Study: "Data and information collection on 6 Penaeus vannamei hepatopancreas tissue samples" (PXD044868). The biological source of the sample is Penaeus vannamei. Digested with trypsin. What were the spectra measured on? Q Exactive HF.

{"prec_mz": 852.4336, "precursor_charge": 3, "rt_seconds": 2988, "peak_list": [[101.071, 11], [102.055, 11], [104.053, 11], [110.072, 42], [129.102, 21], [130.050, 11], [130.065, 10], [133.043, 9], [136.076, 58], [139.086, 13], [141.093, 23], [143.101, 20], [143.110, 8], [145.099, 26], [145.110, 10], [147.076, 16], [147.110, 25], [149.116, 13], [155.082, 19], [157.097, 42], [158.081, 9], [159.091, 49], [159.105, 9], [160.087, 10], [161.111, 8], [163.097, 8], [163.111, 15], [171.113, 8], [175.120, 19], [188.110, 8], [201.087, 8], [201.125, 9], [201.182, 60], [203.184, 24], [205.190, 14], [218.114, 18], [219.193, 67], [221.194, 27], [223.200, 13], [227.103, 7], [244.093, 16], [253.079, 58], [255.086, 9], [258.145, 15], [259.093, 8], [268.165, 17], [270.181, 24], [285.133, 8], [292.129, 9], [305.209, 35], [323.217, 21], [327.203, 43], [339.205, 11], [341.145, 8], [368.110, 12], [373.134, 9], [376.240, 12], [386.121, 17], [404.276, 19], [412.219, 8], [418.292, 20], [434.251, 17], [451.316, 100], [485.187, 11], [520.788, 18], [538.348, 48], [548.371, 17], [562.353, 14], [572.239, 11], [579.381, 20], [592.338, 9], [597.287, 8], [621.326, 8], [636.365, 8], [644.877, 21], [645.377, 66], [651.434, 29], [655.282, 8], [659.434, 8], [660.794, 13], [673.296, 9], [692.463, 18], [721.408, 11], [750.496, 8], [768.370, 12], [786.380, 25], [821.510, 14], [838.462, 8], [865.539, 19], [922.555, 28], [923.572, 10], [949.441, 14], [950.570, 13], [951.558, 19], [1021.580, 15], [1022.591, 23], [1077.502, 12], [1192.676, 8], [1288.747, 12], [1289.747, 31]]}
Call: HFDTATLYQNEEAIGDVLSK[+304.2054]
Confidence: 99%
PTMs: an iTRAQ 8-plex tag on K20
Error: -2.7 ppm
Explained intensity: 25%
Protein: NADP-dependent oxidoreductase domain-containing protein (C7M84_004181, A0A423TL24)
Protein's organism: Penaeus vannamei
Residues whose order the peaks leave open: H1-F2, D3-A5, N10-E11, E12-I14
Identified fragments:
451.316 y1
538.348 y2
651.434 y3
750.496 y4
865.539 y5
922.555 y6
285.133 b2
572.239 b5
673.296 b6
786.380 b7
949.441 b8
1077.502 b9
660.794 b11^2+
655.282 b6-18
768.370 b7-18
373.134 int. NEE
101.071 imm Q
102.055 imm E
110.072 imm H
136.076 imm Y